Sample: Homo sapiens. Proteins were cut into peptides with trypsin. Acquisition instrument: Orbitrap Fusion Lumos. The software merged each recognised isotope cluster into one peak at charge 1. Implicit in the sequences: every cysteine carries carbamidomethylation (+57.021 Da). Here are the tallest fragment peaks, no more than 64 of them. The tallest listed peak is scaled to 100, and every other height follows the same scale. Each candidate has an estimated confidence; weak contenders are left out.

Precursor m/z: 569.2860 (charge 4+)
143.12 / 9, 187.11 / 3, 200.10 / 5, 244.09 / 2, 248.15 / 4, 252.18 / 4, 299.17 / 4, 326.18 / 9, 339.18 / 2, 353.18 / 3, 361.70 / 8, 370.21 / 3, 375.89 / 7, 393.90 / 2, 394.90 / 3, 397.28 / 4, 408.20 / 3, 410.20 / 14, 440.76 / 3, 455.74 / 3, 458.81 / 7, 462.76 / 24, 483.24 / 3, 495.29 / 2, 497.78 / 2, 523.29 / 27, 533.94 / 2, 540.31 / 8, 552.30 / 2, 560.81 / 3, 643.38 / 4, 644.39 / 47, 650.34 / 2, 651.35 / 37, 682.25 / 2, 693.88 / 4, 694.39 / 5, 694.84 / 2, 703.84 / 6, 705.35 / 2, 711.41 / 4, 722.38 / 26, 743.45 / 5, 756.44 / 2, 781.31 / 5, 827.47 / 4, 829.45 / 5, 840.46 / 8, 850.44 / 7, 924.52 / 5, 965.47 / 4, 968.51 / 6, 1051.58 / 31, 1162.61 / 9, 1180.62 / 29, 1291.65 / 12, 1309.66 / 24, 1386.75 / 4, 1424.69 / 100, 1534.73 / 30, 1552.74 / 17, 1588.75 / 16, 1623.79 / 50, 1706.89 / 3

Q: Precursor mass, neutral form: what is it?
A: M = (m/z − 1.00728) × 4 = 2273.115 Da.

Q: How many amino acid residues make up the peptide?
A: 20 residues.

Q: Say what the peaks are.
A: y2 (252.18); y5 (644.39); y6 (743.45); y7++ (440.76); y9++ (497.78); y10 (1051.58); y11 (1180.62); y12 (1309.66); y13 (1424.69); y14 (1552.74); y15 (1623.79); b3 (410.20); b4 (523.29); b5 (651.35); b5++ (326.18); b6 (722.38); b6++ (361.70); b7 (850.44); b8 (965.47); b8++ (483.24); y11-H2O (1162.61); y12-H2O (1291.65); y13-H2O++ (703.84); y14-H2O (1534.73); b6-NH3 (705.35); b6-NH3++ (353.18); a4 (495.29); a6 (694.39); QA internal (200.10); QD internal (244.09); QLQ internal (370.21)

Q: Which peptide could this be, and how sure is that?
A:
- DR(+10.01)QLQAQDEEGGGHVPER(+10.01)PK(+8.01) (almost certain, 98%)

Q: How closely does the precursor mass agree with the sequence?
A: Referenced to the computed m/z of 569.2859, the error is +0.3 ppm.